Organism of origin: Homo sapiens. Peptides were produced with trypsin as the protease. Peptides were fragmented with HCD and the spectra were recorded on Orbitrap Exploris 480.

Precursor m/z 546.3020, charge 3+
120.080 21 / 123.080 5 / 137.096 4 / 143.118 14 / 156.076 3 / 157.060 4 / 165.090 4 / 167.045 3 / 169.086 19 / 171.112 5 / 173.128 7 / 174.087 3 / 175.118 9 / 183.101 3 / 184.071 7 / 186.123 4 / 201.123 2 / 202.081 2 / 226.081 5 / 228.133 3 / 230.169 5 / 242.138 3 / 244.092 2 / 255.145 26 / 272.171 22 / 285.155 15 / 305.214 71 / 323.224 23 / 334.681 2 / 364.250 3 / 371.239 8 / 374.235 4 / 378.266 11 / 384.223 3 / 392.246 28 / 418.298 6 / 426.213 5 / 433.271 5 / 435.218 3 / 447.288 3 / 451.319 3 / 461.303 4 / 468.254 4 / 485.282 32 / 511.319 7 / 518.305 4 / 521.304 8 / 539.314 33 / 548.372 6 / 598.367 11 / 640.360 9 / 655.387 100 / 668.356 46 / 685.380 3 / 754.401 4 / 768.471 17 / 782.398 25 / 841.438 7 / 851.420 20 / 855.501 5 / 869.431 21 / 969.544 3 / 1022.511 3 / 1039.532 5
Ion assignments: 175.12 = y1, 272.17 = y2, 371.24 = y3, 186.12 = y3(2+), 485.28 = y4, 598.37 = y5, 655.39 = y6, 768.47 = y7, 855.50 = y8, 969.54 = y9, 392.25 = b1, 539.31 = b2, 668.36 = b3, 782.40 = b4, 869.43 = b5, 1039.53 = b7, 255.15 = y2-NH3, 468.25 = y4-NH3, 521.30 = b2-H2O, 851.42 = b5-H2O, 1022.51 = b7-NH3, 364.25 = a1, 511.32 = a2, 640.36 = a3, 754.40 = a4, 841.44 = a5, 143.12 = LG-CO internal, 171.11 = LG internal, 173.13 = SL-CO internal, 174.09 = NS-CO internal, 184.07 = NS-H2O internal, 201.12 = SL internal, 202.08 = NS internal, 226.08 = EN-H2O internal, 228.13 = IN internal, 244.09 = EN internal, 285.16 = GIN internal, 384.22 = GINV internal, 120.08 = Imm-F, 305.21 = cleaved tag
ID: (tmtpro)-SFENSLGINVPR
P(correct): 0.99
Modifications: a TMTpro tag on the N-terminus; Formula: C66[13C]7H118N18[15N]2O22; Calculated monoisotopic mass: 1635.8905 Da; Mass error: -3.9 ppm; Intensity explained: 82%; Backbone bonds with an ion: 11 of 11; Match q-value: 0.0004; Protein match: UTP--glucose-1-phosphate uridylyltransferase (UGP2, Q16851); Location: 378-389; Taxon: Homo sapiens